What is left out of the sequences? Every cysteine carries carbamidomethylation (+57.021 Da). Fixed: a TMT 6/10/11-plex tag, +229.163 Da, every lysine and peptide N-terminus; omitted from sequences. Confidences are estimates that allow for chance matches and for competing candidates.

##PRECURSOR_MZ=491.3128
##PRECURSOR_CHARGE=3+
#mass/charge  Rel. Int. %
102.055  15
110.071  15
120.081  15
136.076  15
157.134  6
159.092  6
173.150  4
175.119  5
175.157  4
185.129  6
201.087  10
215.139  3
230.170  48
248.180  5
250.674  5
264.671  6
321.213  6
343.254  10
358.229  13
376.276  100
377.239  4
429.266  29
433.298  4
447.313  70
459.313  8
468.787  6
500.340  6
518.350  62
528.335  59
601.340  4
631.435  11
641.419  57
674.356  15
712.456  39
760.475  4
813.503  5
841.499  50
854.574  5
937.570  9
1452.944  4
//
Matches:
1. QAVLAELAAK [very strong, 99%]
Molecular formula: C61[13C]8H120N14[15N]2O18 | Calculated mass: 1470.9176 Da | Bond coverage: 9 of 9 | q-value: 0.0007 | Measured neutral mass: 1470.917 Da
Peak annotations:
y1 +K: 376.28
y2 +A: 447.31
y3 +A: 518.35
y4 +L: 631.44
y5 +E: 760.48
b1 +Q: 358.23
b2 +A: 429.27
b3 +V: 528.34
b4 +L: 641.42
b5 +A: 712.46
b6 +E: 841.50
y6-18: 813.50
a3: 500.34
int(LA-28): 157.13
int(LA): 185.13
int(AE): 201.09
imm E: 102.06
whole tag: 230.17

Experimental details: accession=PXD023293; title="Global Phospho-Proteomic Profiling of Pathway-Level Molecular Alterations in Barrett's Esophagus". The sample material stems from Homo sapiens. Experimental condition: material: esophageal biopsy; multiplexed: Barrett's esophagus, paired adjacent normal and non-Barrett's control biopsies. enzyme=trypsin. Tandem mass spectra were obtained on Q Exactive HF-X. These are deconvoluted peaks, so an ion of higher charge, the precursor included, can appear at its 1+ m/z.